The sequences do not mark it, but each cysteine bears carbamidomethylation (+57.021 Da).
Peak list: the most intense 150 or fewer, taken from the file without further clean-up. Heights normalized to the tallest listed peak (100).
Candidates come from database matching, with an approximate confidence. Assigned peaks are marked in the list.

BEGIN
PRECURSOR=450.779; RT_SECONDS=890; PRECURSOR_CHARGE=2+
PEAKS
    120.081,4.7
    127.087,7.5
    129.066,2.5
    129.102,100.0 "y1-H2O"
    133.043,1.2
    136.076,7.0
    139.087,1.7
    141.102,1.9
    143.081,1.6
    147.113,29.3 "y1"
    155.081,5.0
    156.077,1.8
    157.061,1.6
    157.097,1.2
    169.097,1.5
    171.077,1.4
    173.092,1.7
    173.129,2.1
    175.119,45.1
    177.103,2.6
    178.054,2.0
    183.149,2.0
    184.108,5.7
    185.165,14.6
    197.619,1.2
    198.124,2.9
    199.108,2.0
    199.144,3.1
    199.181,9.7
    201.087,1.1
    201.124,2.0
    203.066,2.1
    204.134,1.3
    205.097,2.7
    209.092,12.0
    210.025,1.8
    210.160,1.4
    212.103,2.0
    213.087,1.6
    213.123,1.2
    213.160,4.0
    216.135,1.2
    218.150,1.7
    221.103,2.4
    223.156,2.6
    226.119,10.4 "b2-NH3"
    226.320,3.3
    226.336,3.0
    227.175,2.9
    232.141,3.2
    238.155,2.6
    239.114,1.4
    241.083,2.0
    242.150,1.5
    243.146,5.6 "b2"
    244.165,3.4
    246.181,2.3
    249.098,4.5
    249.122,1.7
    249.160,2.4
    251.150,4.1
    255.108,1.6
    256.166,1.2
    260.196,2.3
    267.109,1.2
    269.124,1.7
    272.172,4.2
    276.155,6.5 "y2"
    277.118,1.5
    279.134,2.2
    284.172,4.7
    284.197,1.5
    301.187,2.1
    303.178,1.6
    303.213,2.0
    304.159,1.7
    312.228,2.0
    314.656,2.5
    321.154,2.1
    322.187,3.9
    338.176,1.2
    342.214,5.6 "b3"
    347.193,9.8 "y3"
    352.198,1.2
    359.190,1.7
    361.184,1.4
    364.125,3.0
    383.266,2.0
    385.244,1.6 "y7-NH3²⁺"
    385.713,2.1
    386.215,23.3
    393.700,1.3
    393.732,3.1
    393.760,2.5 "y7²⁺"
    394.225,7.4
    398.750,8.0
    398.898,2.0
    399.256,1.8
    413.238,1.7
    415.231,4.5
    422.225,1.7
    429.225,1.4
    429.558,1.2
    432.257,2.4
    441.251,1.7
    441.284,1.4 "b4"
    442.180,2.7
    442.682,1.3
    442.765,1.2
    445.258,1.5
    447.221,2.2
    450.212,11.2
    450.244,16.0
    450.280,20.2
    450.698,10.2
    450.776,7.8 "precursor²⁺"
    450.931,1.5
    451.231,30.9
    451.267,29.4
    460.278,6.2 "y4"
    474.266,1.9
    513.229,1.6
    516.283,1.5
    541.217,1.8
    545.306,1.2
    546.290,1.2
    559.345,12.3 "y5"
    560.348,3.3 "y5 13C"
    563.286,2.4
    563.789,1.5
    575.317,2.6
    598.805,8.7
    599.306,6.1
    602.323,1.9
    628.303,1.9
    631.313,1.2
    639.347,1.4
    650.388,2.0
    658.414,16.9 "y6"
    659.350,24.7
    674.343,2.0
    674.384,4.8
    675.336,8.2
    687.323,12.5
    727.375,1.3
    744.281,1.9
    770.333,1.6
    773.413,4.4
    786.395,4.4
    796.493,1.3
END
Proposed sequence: NKVVIAEK (0.99)
Formula: C40H73N11O12
Monoisotopic mass: 899.5440 Da
Explained intensity: 28%
Cleavages seen: 7 of 7
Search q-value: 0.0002
Order not shown by the fragments: none

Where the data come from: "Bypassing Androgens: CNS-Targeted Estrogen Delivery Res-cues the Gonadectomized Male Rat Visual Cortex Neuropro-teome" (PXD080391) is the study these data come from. The sample derives from Rattus norvegicus. The study asks how androgen deprivation by orchiectomy changes the visual cortex proteome of male Brown Norway rats. It also tests whether brain-targeted estradiol delivery from DHED prodrug eye drops reverses these changes. The discovery comparison is intact (naive) versus orchiectomized rats, n=5 each; a second set compares orchiectomized rats given DHED or vehicle eye drops for 21 days. Sample details: strain: Brown Norway; material: visual cortex. Enzyme used for proteolysis: trypsin. Acquired on Orbitrap Exploris 480.